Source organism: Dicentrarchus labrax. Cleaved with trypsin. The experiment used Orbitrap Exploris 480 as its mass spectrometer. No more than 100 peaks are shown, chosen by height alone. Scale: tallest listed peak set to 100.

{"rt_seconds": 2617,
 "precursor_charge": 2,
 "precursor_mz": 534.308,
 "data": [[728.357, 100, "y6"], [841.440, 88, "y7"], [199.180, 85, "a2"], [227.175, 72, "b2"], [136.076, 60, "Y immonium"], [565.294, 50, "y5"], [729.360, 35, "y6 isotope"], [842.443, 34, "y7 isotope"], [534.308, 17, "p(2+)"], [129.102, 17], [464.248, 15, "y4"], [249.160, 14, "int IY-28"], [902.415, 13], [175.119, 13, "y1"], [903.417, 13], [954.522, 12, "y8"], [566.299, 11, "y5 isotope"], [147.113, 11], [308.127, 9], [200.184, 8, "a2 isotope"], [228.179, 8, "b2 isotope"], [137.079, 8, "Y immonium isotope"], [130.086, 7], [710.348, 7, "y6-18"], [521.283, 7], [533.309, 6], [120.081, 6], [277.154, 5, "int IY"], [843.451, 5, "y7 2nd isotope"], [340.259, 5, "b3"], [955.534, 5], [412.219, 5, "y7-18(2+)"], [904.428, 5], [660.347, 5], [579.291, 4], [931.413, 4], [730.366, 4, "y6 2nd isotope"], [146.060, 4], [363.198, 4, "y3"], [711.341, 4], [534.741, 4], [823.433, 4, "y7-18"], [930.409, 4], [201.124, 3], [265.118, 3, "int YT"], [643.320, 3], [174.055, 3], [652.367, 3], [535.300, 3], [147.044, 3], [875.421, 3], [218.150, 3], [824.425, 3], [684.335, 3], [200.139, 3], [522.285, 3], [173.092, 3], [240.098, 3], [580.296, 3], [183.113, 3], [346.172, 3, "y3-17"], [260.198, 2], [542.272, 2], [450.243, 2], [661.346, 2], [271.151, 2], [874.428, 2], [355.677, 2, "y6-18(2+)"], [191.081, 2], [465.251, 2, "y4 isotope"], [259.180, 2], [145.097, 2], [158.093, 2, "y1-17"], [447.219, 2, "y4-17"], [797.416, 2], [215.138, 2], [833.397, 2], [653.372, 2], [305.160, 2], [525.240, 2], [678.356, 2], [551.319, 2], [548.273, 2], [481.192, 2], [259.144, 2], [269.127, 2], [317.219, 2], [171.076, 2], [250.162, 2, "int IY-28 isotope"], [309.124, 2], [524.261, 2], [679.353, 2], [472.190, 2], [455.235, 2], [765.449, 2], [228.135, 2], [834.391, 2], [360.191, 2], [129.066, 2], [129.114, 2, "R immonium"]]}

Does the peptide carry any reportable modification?
No, there is none to report.

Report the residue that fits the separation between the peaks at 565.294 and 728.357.
The residue mass of tyrosine (Y) is 163.063, which matches the gap of 163.063.

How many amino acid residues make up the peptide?
Length: 9 residues.

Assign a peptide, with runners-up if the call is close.
LLIYTTSTR (0.99)

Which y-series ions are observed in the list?
y1, y3, y4, y5, y6, y7 and y8.